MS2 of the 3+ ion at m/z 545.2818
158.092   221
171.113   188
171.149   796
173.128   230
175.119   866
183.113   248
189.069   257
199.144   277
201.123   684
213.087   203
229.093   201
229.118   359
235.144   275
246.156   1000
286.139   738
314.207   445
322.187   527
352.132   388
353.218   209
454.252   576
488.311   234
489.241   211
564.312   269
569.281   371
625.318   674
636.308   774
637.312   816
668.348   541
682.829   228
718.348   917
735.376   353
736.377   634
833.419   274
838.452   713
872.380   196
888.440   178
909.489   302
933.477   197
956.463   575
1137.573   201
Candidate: VVADGSNRVGDLEFR
Estimated confidence: 90%
Modified residues: none
Molecular formula: C69H112N22O24
Share of listed intensity explained: 28%
Source protein: Cell division coordinator CpoB (cpoB, Q5LNU6)
Location: 90-104
Measured neutral mass: 1632.824 Da
Residues the ladder does not order: G5-D11, L12-E13
Fragment annotation:
ion	m/z
y(13)(2+)	718.348
y(1)	175.119
a(2)	171.149
y(11)(2+)	625.318
y(2)	322.187
b(2)	199.144
y(4)	564.312
y(12)(2+)	682.829
y(1)-NH3	158.092
Looks chimeric with: LDGLVNNAGIVDHAAR, 3+, precursor 545.63. Ions: b(2) 229.118, y(2) 246.156, b(3) 286.139, y(4) 454.252, y(5) 569.281, y(6) 668.348, y(8) 838.452, y(9) 909.489, y(11) 1137.573

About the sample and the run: Species listed for the study: Alteromonas macleodii and Ruegeria pomeroyi DSS-3. Sample conditions: strain: DSS-3; material: cells; medium: glucose + acetate. The peptides result from digestion with trypsin. Instrument | Orbitrap Fusion.